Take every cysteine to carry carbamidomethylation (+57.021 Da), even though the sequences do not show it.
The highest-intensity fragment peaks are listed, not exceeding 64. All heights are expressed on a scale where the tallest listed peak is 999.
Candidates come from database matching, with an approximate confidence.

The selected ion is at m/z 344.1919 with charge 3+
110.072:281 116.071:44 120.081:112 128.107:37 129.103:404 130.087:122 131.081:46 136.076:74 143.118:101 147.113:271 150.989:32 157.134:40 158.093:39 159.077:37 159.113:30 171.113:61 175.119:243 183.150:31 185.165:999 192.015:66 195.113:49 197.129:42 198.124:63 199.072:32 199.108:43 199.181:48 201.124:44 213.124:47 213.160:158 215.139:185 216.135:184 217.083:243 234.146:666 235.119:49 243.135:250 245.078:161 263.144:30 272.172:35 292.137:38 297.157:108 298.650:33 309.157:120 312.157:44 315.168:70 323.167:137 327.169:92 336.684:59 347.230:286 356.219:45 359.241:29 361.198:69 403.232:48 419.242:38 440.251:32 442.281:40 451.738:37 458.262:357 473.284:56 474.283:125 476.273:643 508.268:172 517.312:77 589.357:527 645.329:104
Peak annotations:
  175.119 y(1)
  361.198 y(2)
  508.268 y(3)
  645.329 y(4)
  323.167 y(4)^2
  451.738 y(7)^2
  158.093 y(1)-17
  110.072 H immonium
  120.081 F immonium
Hits: {"KASVHFWR": 0.85}
Modifications: none | Calculated mass: 1029.5508 Da | Intensity explained: 14% | Cleavages seen: 5 of 7 | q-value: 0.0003 | Observed mass: 1029.554 Da | Stretches of unproven order: A2-V4

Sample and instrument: The material is from Bombyx mori. Sample conditions: material: whole animal; time: pupa, day 3 post-pupation; stage: pupa. For digestion, trypsin was used. The peptide ions were fragmented by HCD; the mass spectrometer was Orbitrap Exploris 480.